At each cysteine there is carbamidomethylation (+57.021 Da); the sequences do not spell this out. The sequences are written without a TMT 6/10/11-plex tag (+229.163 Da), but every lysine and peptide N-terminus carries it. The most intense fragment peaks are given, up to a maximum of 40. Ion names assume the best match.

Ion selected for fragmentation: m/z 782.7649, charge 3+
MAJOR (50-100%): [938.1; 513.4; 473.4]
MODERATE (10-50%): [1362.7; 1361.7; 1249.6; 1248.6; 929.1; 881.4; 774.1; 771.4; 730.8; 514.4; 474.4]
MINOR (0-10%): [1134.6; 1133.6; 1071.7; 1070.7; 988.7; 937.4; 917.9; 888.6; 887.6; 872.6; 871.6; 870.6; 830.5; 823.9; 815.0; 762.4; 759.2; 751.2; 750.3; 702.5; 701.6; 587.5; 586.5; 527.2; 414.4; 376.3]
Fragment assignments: 376.3 = y1 +K | 473.4 = y2 +P | 586.5 = y3 +L | 701.6 = y4 +D | 830.5 = y5 +E | 887.6 = y6 +G | 988.7 = y7 +T | 414.4 = b2 +AI | 513.4 = b3 +V | 1070.7 = b8 | 759.2 = b12^2 | 881.4 = b14^2 +ED | 474.4 = y2 iso1 | 514.4 = b3 iso1 | 587.5 = y3 iso1 | 888.6 = y6 iso1
Hits: {"AIVPPYSLCQTGEDLPK": "99%"}
Mods: only the fixed ones; Chemical formula: C100[13C]8H174N22[15N]2O31S; Theoretical neutral mass: 2345.2707 Da; Precursor error: +0.9 ppm; Matched intensity: 52%; Backbone bonds with an ion: 10 of 16; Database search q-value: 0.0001; Residues whose order the peaks leave open: A1-I2, P4-L8, C9-Q10

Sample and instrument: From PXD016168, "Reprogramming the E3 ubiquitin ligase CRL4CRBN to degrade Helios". Species of origin: Homo sapiens. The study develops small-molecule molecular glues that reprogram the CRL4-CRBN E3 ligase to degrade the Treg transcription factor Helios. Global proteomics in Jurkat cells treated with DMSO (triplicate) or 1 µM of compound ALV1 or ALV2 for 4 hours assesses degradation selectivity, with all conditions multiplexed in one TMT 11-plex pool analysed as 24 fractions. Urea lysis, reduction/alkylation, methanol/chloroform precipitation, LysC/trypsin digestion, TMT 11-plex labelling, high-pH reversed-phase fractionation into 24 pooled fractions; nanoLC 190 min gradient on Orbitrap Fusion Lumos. Sample conditions: run type: fraction series; strain: Jurkat; material: cells; health: T-cell acute lymphoblastic leukemia cell line; time: 4 hours; tmt channels: vehicle (DMSO) x3, ALV1 1 µM, ALV2 1 µM; fraction: 17. The peptides come from proteins digested with trypsin. Measured on Orbitrap Fusion Lumos (CID). Fragments were measured at unit resolution, so match them within 0.5 m/z.